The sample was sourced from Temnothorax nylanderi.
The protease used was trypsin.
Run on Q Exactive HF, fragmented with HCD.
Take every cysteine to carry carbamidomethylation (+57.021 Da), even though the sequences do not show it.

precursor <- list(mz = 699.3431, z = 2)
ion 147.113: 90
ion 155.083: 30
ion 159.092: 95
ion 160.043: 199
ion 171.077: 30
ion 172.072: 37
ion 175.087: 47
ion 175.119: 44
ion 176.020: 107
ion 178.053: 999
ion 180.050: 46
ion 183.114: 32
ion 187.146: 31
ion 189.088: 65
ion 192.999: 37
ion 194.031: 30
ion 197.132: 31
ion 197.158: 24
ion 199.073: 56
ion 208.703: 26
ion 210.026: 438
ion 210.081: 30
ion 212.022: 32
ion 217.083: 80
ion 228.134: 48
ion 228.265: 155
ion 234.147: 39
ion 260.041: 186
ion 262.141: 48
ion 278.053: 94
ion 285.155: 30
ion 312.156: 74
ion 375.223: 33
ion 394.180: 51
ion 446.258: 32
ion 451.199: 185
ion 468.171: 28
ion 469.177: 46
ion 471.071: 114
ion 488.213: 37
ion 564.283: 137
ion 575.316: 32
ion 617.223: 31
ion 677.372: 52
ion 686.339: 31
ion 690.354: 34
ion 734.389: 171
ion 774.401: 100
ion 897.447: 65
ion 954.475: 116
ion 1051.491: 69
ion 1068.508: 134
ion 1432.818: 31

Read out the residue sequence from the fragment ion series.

Taking the precursor at m/z 699.3431 with its charge of 2+, we get a neutral mass of 1396.672 Da.

y-ion series, C-terminus onward, starting at 19.018 (water plus a proton):
y1 147.113: +128.095 = K
y2 234.147: +87.034 = S
y3 394.180: +160.033 = C(+57.02)
y4 451.199: +57.019 = G
y5 564.283: +113.084 = L/I
y6 677.372: +113.089 = L/I
y7 734.389: +57.017 = G
y8 897.447: +163.058 = Y
y9 954.475: +57.028 = G
y10 1068.508: +114.033 = N
From: last y ion; to: whole peptide (MH+); difference: 329.17 = an unread stretch

Sequence with mass gaps: <gap 329.17>NGYGLLGCSK. I and L are not distinguished.

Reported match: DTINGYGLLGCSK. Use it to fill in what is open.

Gap 329.17 -> DTI (329.159)
The whole peptide comes to 1396.666 Da, against 1396.672 measured.

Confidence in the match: 99%
Ion assignments:
147.11: y1+
234.15: y2+
394.18: y3+
451.20: y4+
564.28: y5+
677.37: y6+
734.39: y7+
897.45: y8+
954.48: y9+
1068.51: y10+
217.08: b2+
1051.49: y10-NH3+
199.07: b2-H2O+
312.16: b3-H2O+
189.09: a2+
285.16: internal-ING